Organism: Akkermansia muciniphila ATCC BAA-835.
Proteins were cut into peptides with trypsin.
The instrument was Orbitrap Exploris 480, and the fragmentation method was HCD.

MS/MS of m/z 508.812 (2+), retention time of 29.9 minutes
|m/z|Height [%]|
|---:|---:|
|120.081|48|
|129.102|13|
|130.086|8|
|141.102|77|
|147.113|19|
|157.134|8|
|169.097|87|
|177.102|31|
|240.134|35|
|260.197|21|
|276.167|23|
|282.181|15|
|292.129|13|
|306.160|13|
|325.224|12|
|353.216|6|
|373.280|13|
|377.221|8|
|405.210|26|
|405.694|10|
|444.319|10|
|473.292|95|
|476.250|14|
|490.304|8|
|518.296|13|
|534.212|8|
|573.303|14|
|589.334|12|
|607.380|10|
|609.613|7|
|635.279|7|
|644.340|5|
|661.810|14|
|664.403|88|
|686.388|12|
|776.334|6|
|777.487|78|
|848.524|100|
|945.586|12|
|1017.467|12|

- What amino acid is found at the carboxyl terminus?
  K (lysine).

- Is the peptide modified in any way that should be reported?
  None to report.

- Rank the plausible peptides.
  #1 APALGYAILK - 0.99

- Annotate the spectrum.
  {"y(1)-H2O": 129.102, "y(1)-NH3": 130.086, "a(2)": 141.102, "y(1)": 147.113, "b(2)": 169.097, "b(3)": 240.134, "y(2)": 260.197, "PAL internal": 282.181, "GYA internal": 292.129, "a(4)": 325.224, "b(4)": 353.216, "y(3)": 373.280, "ALGY internal": 405.210, "y(4)": 444.319, "y(9)++": 473.292, "b(6)": 573.303, "y(5)": 607.380, "b(7)": 644.340, "y(6)": 664.403, "y(7)": 777.487, "y(8)": 848.524, "y(9)": 945.586}

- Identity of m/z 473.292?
  For m/z 473.292, the assignment is y(9)++: the last 9 residues (PALGYAILK), charge 2+.

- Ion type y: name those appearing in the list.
  y1, y2, y3, y4, y5, y6, y7, y8 and y9.

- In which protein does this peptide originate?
  Uncharacterized protein (Amuc_1656, B2UM31), residues 158 to 167.

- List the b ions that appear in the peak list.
  b2, b3, b4, b6 and b7.